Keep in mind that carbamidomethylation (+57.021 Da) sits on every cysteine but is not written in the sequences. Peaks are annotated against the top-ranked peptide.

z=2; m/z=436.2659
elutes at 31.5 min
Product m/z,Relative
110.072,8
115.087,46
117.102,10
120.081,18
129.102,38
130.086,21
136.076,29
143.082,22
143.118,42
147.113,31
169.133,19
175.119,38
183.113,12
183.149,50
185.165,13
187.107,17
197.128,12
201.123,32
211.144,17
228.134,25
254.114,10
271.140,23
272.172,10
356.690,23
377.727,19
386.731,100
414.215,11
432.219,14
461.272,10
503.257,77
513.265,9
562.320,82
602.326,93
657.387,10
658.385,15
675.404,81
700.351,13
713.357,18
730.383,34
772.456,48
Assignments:
147.113: y1 +K
461.272: y4 +NSL
562.320: y5 +T
675.404: y6 +L
772.456: y7 +P
386.731: y7²⁺
197.128: b2 +VP
129.102: y1-H2O
130.086: y1-NH3
657.387: y6-H2O
377.727: y7-H2O²⁺
169.133: a2
513.265: internal PLTNS
Call: VPLTNSLK
Assignment confidence: near certain
Other contenders: n/a
Modifications: none; Elemental formula: C39H70N10O12; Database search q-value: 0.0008; Observed mass: 870.517 Da; Residues whose order the peaks leave open: N5-L7

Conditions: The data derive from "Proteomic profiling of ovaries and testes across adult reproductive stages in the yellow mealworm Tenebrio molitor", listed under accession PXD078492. Sample origin: Tenebrio molitor. Experimental condition: material: ovary; time: 1 days post-eclosion. The protease here was trypsin. Tandem mass spectra were obtained on Q Exactive HF by means of HCD fragmentation.